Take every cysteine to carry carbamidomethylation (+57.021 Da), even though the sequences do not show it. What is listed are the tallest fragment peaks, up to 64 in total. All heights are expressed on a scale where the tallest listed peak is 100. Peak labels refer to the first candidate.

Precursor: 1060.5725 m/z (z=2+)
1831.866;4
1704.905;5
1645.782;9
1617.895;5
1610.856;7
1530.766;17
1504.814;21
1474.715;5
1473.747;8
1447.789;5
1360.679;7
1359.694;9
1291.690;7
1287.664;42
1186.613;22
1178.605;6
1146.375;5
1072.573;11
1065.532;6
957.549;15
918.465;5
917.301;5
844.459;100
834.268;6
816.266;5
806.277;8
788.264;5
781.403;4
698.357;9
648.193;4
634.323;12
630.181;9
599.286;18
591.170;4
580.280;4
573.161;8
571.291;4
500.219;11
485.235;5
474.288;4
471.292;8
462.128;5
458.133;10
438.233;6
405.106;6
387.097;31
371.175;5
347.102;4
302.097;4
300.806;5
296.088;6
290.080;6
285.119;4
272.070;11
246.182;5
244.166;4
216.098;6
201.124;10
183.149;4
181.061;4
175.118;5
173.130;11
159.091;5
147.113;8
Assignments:
mz,ion
147.11,y1
438.23,y3
781.40,y6
918.47,y7
1065.53,y8
1178.61,y9
1291.69,y10
1447.79,y12
1504.81,y13
1617.90,y14
1704.91,y15
201.12,b2
844.46,y15-NH3(2+)
485.24,b5-H2O
173.13,a2
Rank 1: SISQSIGGVILFHETLYQK
Estimated probability: 99%
Mods: none
Molecular formula: C97H154N24O29
Monoisotopic mass: 2119.1314 Da
Share of listed intensity explained: 33%
Bond coverage: 12 of 18
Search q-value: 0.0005
Organism: Rattus norvegicus
Specificity: one end was not made by the enzyme

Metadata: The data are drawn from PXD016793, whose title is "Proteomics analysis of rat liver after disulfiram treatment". Sample: Rattus norvegicus. Sample conditions: strain: Sprague-Dawley; material: liver; treatment: disulfiram; dose: 100 mg/kg body weight; medium: standard diet; time: 12 weeks. The protease here was trypsin. Spectra were recorded on Q Exactive using HCD fragmentation.